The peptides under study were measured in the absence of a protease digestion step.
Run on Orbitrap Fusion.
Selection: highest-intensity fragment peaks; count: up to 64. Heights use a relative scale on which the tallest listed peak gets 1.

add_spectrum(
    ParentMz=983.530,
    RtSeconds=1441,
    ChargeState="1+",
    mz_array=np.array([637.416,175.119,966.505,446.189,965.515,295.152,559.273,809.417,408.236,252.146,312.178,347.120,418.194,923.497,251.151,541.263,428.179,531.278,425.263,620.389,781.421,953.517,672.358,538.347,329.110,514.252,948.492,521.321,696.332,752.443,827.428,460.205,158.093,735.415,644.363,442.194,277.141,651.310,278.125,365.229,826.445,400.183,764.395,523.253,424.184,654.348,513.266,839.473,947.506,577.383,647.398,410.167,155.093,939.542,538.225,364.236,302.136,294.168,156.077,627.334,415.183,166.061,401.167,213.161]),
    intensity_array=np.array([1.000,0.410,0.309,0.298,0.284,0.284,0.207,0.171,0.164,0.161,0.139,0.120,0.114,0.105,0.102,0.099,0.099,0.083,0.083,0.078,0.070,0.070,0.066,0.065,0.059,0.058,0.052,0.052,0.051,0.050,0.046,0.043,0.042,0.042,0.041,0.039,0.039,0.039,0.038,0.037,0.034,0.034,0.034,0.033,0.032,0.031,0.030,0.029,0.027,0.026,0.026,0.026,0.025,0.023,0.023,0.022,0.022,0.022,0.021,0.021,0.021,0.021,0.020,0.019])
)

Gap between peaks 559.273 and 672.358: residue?
The match is leucine or isoleucine (L/I): gap 113.085, residue mass 113.084.

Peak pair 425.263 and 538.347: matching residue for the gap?
A gap of 113.084 fits leucine or isoleucine (L/I), residue mass 113.084.

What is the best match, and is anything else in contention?
GSSDVIIHR, 99%

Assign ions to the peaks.
- y1, 175.119
- int. VI, 213.161
- int. IH, 251.151
- y2-H2O, 294.168
- int. SDV, 302.136
- y2, 312.178
- b4-H2O, 329.110
- b4, 347.120
- int. IIH, 364.236
- a5, 418.194
- y3, 425.263
- b5-H2O, 428.179
- b5, 446.189
- y4-NH3, 521.321
- a6, 531.278
- y4, 538.347
- b6-H2O, 541.263
- b6, 559.273
- y5-NH3, 620.389
- y5, 637.416
- a7, 644.363
- b7-H2O, 654.348
- b7, 672.358
- y6-NH3, 735.415
- y6, 752.443
- a8, 781.421
- b8, 809.417
- y7, 839.473
- precursor-H2O, 965.515
- precursor-NH3, 966.505

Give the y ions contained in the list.
y1, y2, y3, y4, y5, y6 and y7.

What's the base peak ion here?
The ion observed at m/z 637.416 is y5. It represents the last 5 residues (VIIHR), charge 1+.

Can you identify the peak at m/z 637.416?
The m/z 637.416 peak is y5, meaning the last 5 residues (VIIHR), charge 1+.